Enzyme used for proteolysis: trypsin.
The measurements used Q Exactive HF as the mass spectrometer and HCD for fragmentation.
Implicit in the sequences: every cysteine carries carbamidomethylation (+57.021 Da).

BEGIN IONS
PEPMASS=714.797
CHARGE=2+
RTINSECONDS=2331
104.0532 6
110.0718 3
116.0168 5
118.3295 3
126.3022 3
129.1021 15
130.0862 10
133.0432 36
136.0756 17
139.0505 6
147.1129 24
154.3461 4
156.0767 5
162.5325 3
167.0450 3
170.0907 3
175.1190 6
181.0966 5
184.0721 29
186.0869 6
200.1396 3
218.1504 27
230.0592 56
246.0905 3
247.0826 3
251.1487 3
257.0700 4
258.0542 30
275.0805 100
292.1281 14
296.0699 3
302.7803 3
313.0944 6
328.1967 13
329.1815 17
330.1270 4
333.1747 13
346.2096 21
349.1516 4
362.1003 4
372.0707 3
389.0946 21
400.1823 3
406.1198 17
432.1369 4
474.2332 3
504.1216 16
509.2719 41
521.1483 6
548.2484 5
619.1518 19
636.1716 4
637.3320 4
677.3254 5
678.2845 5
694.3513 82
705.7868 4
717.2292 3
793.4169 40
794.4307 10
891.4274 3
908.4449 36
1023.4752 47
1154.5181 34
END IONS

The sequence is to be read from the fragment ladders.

Converting the precursor at m/z 714.797 (2+) to neutral mass gives 1427.579 Da.

Beginning at water plus a proton (19.018), read the y ions from the C-terminus:
y1 147.1129: +128.0951 = K
y2 218.1504: +71.0375 = A
y3 346.2096: +128.0592 = Q
y4 509.2719: +163.0623 = Y
y5 637.3320: +128.0601 = Q
y6 694.3513: +57.0193 = G
y7 793.4169: +99.0656 = V
y8 908.4449: +115.0280 = D
y9 1023.4752: +115.0303 = D
y10 1154.5181: +131.0429 = M
The gap from the last y ion to the whole peptide (MH+) is 274.07, which corresponds to possibly C(+57.02) + N

Start at 1.007 (a proton) and follow the b series from the N-terminus:
b2 275.0805: +274.0732 = possibly C(+57.02) + N
b3 406.1198: +131.0393 = M
b4 521.1483: +115.0285 = D
b5 636.1716: +115.0233 = D

That gives <gap 274.0732>MDDVGQYQAK; these steps do not settle the rest.

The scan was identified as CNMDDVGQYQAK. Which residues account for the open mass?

- C(+57.02)N: calculated 274.074, observed 274.0732
The peptide's calculated mass is 1427.581 Da.

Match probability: 99%
Matched peaks: immonium M = 104.05, y1-H2O = 129.10, y1-NH3 = 130.09, a1 = 133.04, immonium Y = 136.08, y1 = 147.11, internal-GQ = 186.09, y2-H2O = 200.14, y2 = 218.15, internal-NM = 246.09, a2 = 247.08, b2-H2O = 257.07, b2-NH3 = 258.05, b2 = 275.08, internal-QY = 292.13, y3-H2O = 328.20, y3-NH3 = 329.18, internal-DDV = 330.13, y3 = 346.21, internal-GQY = 349.15, internal-MDD = 362.10, b3-NH3 = 389.09, internal-DVGQ = 400.18, b3 = 406.12, b4-NH3 = 504.12, y4 = 509.27, b4 = 521.15, b5-NH3 = 619.15, b5 = 636.17, y5 = 637.33, y6-NH3 = 677.33, y6 = 694.35, precursor-H2O++ = 705.79, b6-H2O = 717.23, y7 = 793.42, y8-NH3 = 891.43, y8 = 908.44, y9 = 1023.48, y10 = 1154.52